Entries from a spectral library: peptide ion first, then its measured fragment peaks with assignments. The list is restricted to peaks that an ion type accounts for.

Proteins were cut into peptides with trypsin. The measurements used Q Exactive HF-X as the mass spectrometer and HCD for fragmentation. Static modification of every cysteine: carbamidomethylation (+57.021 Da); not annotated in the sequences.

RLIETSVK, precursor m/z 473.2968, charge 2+
'102.0566' '8' <immonium E>, '129.1042' '78' <y1-H2O>, '130.0882' '64' <y1-NH3>, '147.1148' '100' <y1>
'246.1844' '20' <y2>, '341.7029' '8' <b6-H2O^2>, '434.2663' '11' <y4>, '464.2948' '16' <precursor-H2O^2>
'464.7874' '20' <precursor-NH3^2>, '512.3270' '19' <b4>, '595.3594' '7' <b5-H2O>, '613.3756' '11' <b5>
'672.4147' '11' <a6>, '682.3976' '26' <b6-H2O>, '700.4085' '70' <b6>, '771.4824' '55' <a7>
'799.4783' '54' <b7>
Probability correct: 0.99

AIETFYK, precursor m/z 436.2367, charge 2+
'102.0567' '8' <immonium E>, '120.0826' '19' <immonium F>, '129.1042' '30' <y1-H2O>, '130.0882' '9' <y1-NH3>
'136.0776' '19' <immonium Y>, '147.1148' '18' <y1>, '157.1357' '100' <a2>, '185.1310' '19' <b2>
'292.1698' '4' <y2-H2O>, '296.1653' '3' <b3-H2O>, '310.1804' '23' <y2>, '344.1887' '7' <int. IET>
'360.1597' '8' <int. ETF-H2O>, '378.1708' '7' <int. ETF>, '457.2519' '11' <y3>, '558.3004' '13' <y4>
'669.3327' '17' <y5-H2O>, '687.3441' '46' <y5>, '800.4285' '4' <y6>
Probability correct: 0.99